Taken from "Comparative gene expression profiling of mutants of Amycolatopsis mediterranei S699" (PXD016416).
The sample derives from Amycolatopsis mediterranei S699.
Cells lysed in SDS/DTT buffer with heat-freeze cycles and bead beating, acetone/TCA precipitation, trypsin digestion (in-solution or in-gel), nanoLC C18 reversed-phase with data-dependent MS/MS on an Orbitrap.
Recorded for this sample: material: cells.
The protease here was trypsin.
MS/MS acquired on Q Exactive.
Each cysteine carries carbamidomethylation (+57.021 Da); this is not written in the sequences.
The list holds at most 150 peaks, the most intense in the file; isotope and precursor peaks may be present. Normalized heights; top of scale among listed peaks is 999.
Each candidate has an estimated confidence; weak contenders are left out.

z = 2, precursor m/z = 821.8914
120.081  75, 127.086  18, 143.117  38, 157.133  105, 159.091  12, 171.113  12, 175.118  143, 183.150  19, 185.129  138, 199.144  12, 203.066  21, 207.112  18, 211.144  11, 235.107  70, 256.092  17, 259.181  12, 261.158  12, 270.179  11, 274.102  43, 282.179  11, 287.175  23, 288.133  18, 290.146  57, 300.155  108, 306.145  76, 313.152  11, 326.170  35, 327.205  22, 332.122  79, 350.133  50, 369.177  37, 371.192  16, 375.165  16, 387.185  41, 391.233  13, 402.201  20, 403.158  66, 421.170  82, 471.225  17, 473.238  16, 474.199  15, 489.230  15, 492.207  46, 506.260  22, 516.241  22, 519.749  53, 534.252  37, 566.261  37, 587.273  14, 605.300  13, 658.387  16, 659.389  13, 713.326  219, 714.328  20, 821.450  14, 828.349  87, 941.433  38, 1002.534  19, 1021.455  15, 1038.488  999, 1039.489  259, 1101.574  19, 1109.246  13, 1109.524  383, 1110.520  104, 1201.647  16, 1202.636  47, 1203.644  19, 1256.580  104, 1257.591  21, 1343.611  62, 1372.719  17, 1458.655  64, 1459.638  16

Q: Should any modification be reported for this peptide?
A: Negative.

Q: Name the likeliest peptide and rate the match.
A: LADSFAPIDFFEDR - almost certain

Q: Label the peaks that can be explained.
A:
ion	m/z
y(1)+	175.118
y(2)+	290.146
y(4)+	566.261
y(5)+	713.326
y(6)+	828.349
y(7)+	941.433
y(7)++	471.225
y(8)+	1038.488
y(8)++	519.749
y(9)+	1109.524
y(10)+	1256.580
y(11)+	1343.611
y(12)+	1458.655
b(2)+	185.129
b(3)+	300.155
b(4)+	387.185
b(5)+	534.252
b(6)+	605.300
y(8)-NH3+	1021.455
b(4)-H2O+	369.177
b(5)-H2O+	516.241
b(6)-H2O+	587.273
a(2)+	157.133
a(5)+	506.260
PI-CO internal	183.150
DS internal	203.066
SF-CO internal	207.112
PI internal	211.144
SF internal	235.107
ADS-H2O internal	256.092
ADS internal	274.102
API internal	282.179
SFA-H2O internal	288.133
SFA internal	306.145
PID internal	326.170
DSF-H2O internal	332.122
DSF internal	350.133
ADSF internal	421.170
PIDF internal	473.238
imm. F	120.081
y(5)+ isotope	714.328
y(8)+ isotope	1039.489
y(9)+ isotope	1110.520
y(10)+ isotope	1257.591

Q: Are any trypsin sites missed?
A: Count: 0.